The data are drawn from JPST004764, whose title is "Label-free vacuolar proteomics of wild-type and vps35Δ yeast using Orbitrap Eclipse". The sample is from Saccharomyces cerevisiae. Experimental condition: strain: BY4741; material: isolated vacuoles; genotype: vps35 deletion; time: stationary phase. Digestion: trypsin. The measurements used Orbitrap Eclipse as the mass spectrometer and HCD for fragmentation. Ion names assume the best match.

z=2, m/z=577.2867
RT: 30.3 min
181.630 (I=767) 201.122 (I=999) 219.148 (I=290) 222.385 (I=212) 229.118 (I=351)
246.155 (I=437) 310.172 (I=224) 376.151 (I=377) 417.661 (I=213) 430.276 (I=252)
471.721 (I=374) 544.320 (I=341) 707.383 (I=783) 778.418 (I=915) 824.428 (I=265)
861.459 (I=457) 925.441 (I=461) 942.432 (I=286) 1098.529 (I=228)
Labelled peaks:
- 430.276: y4
- 544.320: y5
- 707.383: y6
- 778.418: y7
- 229.118: b2
- 376.151: b3
- 861.459: y8-64
- 201.122: a2
Match: DIM[+15.9949]AYNAALR, confident, 99%
Modified residues: oxidation on M3; Formula: C49H80N14O16S; Precursor mass error: -0.8 ppm; Bond coverage: 5 of 9; Order not fixed by the main ion series: D1-I2, A7-R10